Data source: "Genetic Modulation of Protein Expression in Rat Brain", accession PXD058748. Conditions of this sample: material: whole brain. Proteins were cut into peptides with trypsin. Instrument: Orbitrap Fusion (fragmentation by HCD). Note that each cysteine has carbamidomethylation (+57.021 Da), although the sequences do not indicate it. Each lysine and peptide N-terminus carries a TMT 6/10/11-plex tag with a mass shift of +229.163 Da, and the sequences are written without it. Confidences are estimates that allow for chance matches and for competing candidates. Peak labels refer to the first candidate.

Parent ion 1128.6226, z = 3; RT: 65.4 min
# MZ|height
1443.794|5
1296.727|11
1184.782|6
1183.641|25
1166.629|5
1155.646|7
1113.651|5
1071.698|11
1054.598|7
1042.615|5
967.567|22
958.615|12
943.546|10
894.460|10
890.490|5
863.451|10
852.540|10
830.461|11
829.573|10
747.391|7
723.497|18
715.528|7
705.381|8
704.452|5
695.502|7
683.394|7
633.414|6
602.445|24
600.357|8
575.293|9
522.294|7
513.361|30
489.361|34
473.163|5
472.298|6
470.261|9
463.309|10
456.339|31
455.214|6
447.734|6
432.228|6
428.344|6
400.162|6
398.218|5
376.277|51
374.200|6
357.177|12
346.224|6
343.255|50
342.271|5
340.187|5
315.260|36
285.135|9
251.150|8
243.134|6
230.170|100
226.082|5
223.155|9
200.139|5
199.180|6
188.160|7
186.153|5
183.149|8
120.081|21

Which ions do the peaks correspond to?
120.081 -> immonium F, 223.155 -> int(HL-CO), 230.170 -> cleaved tag, 243.134 -> int(LE), 251.150 -> int(HL), 285.135 -> int(FH), 315.260 -> a1, 340.187 -> int(PLE), 343.255 -> b1, 357.177 -> int(LEN), 376.277 -> y1, 398.218 -> int(FHL), 400.162 -> int(DFH), 428.344 -> a2, 455.214 -> int(PLED), 456.339 -> b2, 470.261 -> int(LLEN), 473.163 -> int(NQDD), 489.361 -> y2, 513.361 -> b3, 602.445 -> y3, 695.502 -> a5, 715.528 -> y4, 723.497 -> b5, 829.573 -> y5, 852.540 -> b6, 958.615 -> y6, 967.567 -> b7, 1054.598 -> b8, 1071.698 -> y7, 1155.646 -> a9, 1183.641 -> b9, 1184.782 -> y8, 1296.727 -> b10, 1443.794 -> b11

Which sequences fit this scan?
IIGPLEDSELFNQDDFHLLENIILK
How sure: very strong
Also possible: nothing close

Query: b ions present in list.
b1, b2, b3, b5, b6, b7, b8, b9, b10 and b11.

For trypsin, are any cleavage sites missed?
There are none.